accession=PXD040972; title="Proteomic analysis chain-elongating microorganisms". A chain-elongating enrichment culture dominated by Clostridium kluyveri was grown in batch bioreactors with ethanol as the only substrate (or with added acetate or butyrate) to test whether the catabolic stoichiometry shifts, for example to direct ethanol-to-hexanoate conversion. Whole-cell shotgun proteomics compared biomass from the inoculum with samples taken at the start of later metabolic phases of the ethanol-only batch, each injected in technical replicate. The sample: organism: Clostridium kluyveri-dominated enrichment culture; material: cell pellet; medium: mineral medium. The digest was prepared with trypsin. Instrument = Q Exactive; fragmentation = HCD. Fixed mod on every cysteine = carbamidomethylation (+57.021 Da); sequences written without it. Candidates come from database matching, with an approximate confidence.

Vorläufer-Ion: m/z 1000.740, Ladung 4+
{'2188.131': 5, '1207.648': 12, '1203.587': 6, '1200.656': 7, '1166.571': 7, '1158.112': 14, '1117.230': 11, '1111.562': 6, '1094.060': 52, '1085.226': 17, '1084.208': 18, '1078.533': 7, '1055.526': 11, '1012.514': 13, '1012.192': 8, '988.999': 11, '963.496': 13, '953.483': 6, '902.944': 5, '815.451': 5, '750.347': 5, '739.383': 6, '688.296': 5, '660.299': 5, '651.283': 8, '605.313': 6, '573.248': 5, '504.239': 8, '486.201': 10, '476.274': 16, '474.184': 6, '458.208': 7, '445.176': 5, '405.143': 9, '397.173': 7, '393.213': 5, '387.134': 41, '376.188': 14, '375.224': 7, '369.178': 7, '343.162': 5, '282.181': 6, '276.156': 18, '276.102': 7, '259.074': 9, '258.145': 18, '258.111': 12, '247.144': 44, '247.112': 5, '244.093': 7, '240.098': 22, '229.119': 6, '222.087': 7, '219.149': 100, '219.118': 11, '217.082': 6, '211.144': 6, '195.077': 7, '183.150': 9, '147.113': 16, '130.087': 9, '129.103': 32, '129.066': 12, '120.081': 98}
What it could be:
1) FVEQM[Oxidation]VSEFTENEVKPIAAEIDETERFPLETVEK (99%)
Modified residues: oxidation on M5
Calculated mass: 3998.9347 Da
Neutral mass: 3998.931 Da
Residues whose order the peaks leave open: F1-V2, Q4-M5, S7-E13, P16-I17, A19-D22, E23-F27, P28-L29
Interpreted peaks:
- 219.149: a2
- 120.081: immonium F
- 1094.060: y19++
- 247.144: b2
- 387.134: int EQM[Oxidation]-H2O
- 129.103: y1-H2O
- 240.098: int EQ-H2O
- 258.145: y2-H2O
- 276.156: y2
- 1084.208: y28+++
- 147.113: y1
- 476.274: y4
- 376.188: b3
- 1158.112: y20++
- 258.111: int EQ
- 1207.648: y21++
- 1117.230: y29+++
- 988.999: y17++
- 219.118: int M[Oxidation]V-CO
- 130.087: y1-NH3
- 183.150: int PI-CO
- 405.143: int EQM[Oxidation]
- 651.283: b5
- 244.093: int EN
- 375.224: y3
- 276.102: int QM[Oxidation]
- 474.184: int TENE
- 282.181: int PIA
- 953.483: y16++
- 217.082: int SE
- 739.383: y12++
- 211.144: int PI
- 229.119: int VE
- 605.313: y5
- 343.162: int NEV
- 815.451: y7
- 750.347: b6
- 247.112: int M[Oxidation]V